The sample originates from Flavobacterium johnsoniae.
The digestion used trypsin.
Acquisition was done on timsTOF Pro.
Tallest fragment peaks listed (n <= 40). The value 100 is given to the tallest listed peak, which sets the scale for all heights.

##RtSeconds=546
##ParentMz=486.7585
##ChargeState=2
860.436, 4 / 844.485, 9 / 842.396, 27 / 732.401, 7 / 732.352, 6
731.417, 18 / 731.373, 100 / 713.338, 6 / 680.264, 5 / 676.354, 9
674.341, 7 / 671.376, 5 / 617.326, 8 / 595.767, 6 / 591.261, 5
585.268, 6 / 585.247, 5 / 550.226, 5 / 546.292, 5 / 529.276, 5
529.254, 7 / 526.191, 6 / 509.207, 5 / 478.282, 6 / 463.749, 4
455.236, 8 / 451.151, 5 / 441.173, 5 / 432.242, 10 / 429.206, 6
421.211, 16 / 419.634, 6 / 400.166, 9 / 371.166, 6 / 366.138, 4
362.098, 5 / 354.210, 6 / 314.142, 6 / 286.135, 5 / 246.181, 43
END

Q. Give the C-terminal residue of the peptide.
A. Lysine, written K.

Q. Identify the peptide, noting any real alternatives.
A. LQGGANADVK (0.99)

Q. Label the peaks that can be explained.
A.
* 731.373 = y8
* 246.181 = y2
* 842.396 = y9-NH3
* 421.211 = y9-H2O 2+
* 432.242 = y4
* 617.326 = y6
* 529.254 = y5-NH3
* 674.341 = y7
* 546.292 = y5

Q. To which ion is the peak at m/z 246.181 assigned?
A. The peak at m/z 246.181 is the ion y2, which here means the last 2 residues (VK), charge 1+.

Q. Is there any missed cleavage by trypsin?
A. The peptide contains none.